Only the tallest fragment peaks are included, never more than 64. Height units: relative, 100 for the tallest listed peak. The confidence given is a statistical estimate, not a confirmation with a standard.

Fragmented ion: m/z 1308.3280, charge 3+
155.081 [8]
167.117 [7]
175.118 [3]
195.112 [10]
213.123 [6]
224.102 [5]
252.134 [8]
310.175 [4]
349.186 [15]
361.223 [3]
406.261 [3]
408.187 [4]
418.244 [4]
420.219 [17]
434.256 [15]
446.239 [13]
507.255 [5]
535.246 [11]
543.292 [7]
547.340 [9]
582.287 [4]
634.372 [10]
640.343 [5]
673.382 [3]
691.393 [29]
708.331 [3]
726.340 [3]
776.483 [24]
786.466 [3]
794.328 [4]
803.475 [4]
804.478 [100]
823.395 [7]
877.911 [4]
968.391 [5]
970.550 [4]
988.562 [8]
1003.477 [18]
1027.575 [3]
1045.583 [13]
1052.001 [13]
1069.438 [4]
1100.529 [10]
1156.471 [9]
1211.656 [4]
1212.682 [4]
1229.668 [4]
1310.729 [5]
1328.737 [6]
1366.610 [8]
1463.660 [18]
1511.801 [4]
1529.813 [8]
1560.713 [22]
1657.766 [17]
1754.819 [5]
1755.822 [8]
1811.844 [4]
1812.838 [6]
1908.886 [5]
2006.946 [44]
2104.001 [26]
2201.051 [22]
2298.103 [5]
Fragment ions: y1 +R at 175.118, y4 +SAS at 420.219, y5 +D at 535.246, y8 +GSD at 794.328, y10 +SS at 968.391, y11 +T at 1069.438, y12 +S at 1156.471, y14 +PI at 1366.610, y15 +P at 1463.660, y16 +P at 1560.713, y17 +P at 1657.766, y18 +P at 1754.819, y18^2+ at 877.911, y19 +G at 1811.844, y20 +P at 1908.886, y21^2+ +P at 1003.477, y22^2+ +P at 1052.001, y23^2+ +P at 1100.529, b1 +[TMTpro]-E at 434.256, b2 +L at 547.340, b3 +S at 634.372, b4 +G at 691.393, b5 +L at 804.478, b7 +PS at 988.562, b8 +G at 1045.583, b10 +PS at 1229.668, b11 +V at 1328.737, b14 +GSG at 1529.813, b4-18 at 673.382, b5-18 at 786.466, b7-18 at 970.550, b8-18 at 1027.575, b10-18 at 1211.656, b11-18 at 1310.729, b14-18 at 1511.801, a1 at 406.261, a5 at 776.483, internal GP at 155.081, internal PP-28 at 167.117, internal PP at 195.112, internal GPP at 252.134, internal GPPP at 349.186, internal PPPPG at 446.239, internal PPPPPG at 543.292, y18 M+1 at 1755.822, y19 M+1 at 1812.838
ID: [TMTpro]-ELSGLPSGPSVGSGPPPPPPGPPPPPISTSSGSDDSASR
Conf.: near certain, 99%
Runners-up: n/a
Modified residues: a TMTpro tag on the N-terminus
Formula: C164[13C]7H269N43[15N]2O60
Monoisotopic mass: 3921.9557 Da
Mass error: +1.6 ppm
Matched intensity: 76%
Backbone bonds with an ion: 27 of 38
Species: Mus musculus
Order not fixed by the main ion series: P6-S7, P9-S10, G12-G14, P26-I27, G32-D34, S36-S38

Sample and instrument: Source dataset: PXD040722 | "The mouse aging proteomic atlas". Sample origin: Mus musculus. Conditions of this sample: strain: C57BL/6J; genotype: wild type; mixed in run: ages 6, 15, 24 and 30 months. Digested with trypsin. Acquired on Orbitrap Fusion Lumos.